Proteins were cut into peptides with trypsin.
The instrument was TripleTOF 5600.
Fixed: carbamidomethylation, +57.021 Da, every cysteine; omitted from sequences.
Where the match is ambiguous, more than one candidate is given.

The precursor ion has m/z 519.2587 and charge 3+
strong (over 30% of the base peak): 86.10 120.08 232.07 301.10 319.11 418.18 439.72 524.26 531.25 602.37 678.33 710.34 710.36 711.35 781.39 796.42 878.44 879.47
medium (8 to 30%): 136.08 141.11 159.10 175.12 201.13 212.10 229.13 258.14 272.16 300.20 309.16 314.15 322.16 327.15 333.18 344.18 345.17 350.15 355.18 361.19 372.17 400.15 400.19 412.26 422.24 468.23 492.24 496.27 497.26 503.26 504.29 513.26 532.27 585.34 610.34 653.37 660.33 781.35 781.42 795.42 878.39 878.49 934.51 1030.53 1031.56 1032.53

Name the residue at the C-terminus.
Arginine, i.e. R.

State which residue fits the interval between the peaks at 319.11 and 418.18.
Here the gap is 99.07, a match for valine (V) with its residue mass of 99.07.

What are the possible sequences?
CASVIFPAWYWR
Chance of being right: 99%

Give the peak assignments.
y1+ 175.12 | y2+ 361.19 | y3+ 524.26 | y4+ 710.34 | y5+ 781.39 | y6+ 878.44 | y6++ 439.72 | y7++ 513.26 | b2+ 232.07 | b3+ 319.11 | b4+ 418.18 | b6+ 678.33 | y2-NH3+ 344.18 | b3-H2O+ 301.10 | b6-H2O+ 660.33 | int(PAW) 355.18 | L/I immonium 86.10 | F immonium 120.08 | Y immonium 136.08